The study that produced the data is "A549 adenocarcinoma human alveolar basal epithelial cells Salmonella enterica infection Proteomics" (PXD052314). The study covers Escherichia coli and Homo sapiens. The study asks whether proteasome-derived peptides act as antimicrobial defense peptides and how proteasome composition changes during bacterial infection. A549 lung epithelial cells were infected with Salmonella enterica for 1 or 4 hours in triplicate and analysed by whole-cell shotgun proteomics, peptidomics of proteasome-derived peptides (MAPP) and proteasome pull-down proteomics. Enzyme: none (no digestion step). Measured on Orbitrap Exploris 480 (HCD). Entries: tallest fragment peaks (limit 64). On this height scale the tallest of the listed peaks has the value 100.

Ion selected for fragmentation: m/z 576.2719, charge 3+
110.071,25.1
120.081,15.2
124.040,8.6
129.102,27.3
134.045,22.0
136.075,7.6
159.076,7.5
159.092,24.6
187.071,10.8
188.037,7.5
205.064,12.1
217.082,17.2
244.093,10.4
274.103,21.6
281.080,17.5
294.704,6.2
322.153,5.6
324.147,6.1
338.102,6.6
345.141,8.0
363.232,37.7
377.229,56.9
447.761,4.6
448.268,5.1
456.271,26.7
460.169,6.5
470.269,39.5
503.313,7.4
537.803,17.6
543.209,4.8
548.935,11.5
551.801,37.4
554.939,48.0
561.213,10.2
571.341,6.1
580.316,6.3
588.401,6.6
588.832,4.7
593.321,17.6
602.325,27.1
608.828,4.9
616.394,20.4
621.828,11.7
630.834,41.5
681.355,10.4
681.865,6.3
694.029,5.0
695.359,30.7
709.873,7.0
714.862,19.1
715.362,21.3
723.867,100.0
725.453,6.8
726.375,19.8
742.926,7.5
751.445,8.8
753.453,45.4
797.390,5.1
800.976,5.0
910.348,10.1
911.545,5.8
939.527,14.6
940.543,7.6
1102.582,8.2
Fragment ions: y1 +D 134.045; y2 +M[+15.9949] 281.080; y3 +G 338.102; b4 503.313; b5 +L 616.394; b6 +H 753.453; b6^2 377.229; b7 +W 939.527; b7^2 470.269; b8 +Y 1102.582; b8^2 551.801; b9^2 +T 602.325; b10^2 +G 630.834; b11^2 +E 695.359; b12^2 +G 723.867; b13^2 +M[+15.9949] 797.390; y2-CH4SO 217.082; y3-CH4SO 274.103; y5-CH4SO 460.169; y6-CH4SO 561.213; b9-H2O^2 593.321; b10-H2O^2 621.828; b12-H2O^2 714.862; b12-NH3^2 715.362; a5 588.401; a6 725.453; prec-CH4SO^3 554.939; int TG 159.076; int GE 187.071; int GM[+15.9949] 205.064; int GEG 244.093; int HW 324.147; int TGEG 345.141; imm H 110.071; imm F 120.081; imm Y 136.075; imm W 159.092
Proposed peptide: RKAFLHWYTGEGM[+15.9949]D 99%
PTMs: oxidation on M13; Calculated mass: 1725.7933 Da; Precursor mass error: +0.3 ppm; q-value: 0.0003